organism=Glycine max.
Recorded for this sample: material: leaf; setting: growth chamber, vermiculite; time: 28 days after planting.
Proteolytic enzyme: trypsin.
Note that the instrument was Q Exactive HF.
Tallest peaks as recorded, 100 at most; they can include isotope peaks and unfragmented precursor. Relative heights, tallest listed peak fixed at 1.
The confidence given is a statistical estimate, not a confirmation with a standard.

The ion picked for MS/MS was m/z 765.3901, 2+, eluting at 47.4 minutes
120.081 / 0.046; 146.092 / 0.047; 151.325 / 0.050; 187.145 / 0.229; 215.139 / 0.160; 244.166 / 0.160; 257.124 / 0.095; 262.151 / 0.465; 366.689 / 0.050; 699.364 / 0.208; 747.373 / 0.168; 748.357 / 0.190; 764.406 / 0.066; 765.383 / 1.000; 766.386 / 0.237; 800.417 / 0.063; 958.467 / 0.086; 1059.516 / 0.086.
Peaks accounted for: y2 (244.166); y7 (699.364); y8 (800.417); y10 (958.467); y11 (1059.516); b2 (215.139); a2 (187.145); int(QQ) (257.124)
Top hit: TIQQTGTTPSAAEPK 0.90
Modifications: none
Chemical formula: C64H108N18O25
Theoretical neutral mass: 1528.7733 Da
Error: -5.0 ppm
Explained intensity: 32%
Taxon: Glycine max
Neutral mass: 1528.766 Da